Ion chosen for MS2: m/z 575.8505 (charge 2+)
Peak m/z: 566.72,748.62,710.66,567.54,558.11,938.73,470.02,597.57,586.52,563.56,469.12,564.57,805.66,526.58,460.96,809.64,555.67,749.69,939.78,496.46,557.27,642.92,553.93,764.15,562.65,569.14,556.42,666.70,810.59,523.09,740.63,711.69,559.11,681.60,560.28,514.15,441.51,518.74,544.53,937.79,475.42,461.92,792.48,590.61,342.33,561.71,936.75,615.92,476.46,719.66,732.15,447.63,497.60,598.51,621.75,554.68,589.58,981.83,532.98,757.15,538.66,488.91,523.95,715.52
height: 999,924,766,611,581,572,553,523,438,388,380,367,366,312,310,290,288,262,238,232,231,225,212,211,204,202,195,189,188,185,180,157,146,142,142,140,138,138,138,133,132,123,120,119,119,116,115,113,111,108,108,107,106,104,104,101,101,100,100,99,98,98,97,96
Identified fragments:
342.33 → b3
441.51 → b4
470.02 → y8 2+
496.46 → y4
497.60 → y4 M+1
526.58 → y9 2+
566.72 → parent-H2O 2+
597.57 → y5
598.51 → y5 M+1
710.66 → y6
711.69 → y6 M+1
809.64 → y7
810.59 → y7 M+1
938.73 → y8
939.78 → y8 M+1
First choice: VLEVLTHLAR
Estimated confidence: 0.99
Could also be: n/a
Mass error: -0.5 ppm | Intensity explained: 34% | Bond coverage: 6 of 9 | Observed mass: 1149.686 Da | Residues the ladder does not order: H7-R10

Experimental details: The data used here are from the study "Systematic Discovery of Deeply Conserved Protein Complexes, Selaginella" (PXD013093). Biological source: Selaginella moellendorffii. Experimental condition: run type: fraction series; material: green tissue; extract: native protein extract, size exclusion chromatography; fraction: SEC fraction 06. For digestion, trypsin was used. Mass spectrometer: Orbitrap Fusion Lumos. The fragment scans are low resolution (about ±0.5 m/z).